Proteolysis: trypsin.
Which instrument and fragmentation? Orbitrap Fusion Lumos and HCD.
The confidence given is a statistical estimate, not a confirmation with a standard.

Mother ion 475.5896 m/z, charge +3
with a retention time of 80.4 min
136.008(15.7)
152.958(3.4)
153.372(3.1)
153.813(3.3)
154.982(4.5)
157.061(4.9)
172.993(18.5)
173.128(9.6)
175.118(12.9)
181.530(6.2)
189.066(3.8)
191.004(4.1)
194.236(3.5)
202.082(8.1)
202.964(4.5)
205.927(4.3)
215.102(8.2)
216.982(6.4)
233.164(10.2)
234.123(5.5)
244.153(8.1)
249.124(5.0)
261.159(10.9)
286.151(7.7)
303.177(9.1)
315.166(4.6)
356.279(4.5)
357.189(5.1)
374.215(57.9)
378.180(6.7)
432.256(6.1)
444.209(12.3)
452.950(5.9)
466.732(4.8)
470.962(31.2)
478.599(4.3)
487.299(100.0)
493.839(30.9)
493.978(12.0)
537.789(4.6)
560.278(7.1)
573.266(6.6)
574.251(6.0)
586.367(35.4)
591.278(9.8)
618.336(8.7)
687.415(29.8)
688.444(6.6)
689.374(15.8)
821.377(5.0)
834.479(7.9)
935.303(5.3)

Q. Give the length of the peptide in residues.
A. Its length is 12 residues.

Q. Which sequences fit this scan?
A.
* NSLEFFTVLAQR, 99%

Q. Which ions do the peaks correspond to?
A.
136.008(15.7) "?"
152.958(3.4) "?"
153.372(3.1) "?"
153.813(3.3) "?"
154.982(4.5) "?"
157.061(4.9) "?"
172.993(18.5) "?"
173.128(9.6) "?"
175.118(12.9) "y1"
181.530(6.2) "?"
189.066(3.8) "?"
191.004(4.1) "?"
194.236(3.5) "?"
202.082(8.1) "b2"
202.964(4.5) "?"
205.927(4.3) "?"
215.102(8.2) "?"
216.982(6.4) "?"
233.164(10.2) "?"
234.123(5.5) "?"
244.153(8.1) "y4++"
249.124(5.0) "internal FT"
261.159(10.9) "?"
286.151(7.7) "y2-NH3"
303.177(9.1) "y2"
315.166(4.6) "b3"
356.279(4.5) "?"
357.189(5.1) "y3-NH3"
374.215(57.9) "y3"
378.180(6.7) "?"
432.256(6.1) "?"
444.209(12.3) "b4"
452.950(5.9) "?"
466.732(4.8) "?"
470.962(31.2) "?"
478.599(4.3) "?"
487.299(100.0) "y4"
493.839(30.9) "?"
493.978(12.0) "?"
537.789(4.6) "?"
560.278(7.1) "?"
573.266(6.6) "b5-H2O"
574.251(6.0) "b5-NH3"
586.367(35.4) "y5"
591.278(9.8) "b5"
618.336(8.7) "?"
687.415(29.8) "y6"
688.444(6.6) "?"
689.374(15.8) "?"
821.377(5.0) "b7-H2O"
834.479(7.9) "y7"
935.303(5.3) "?"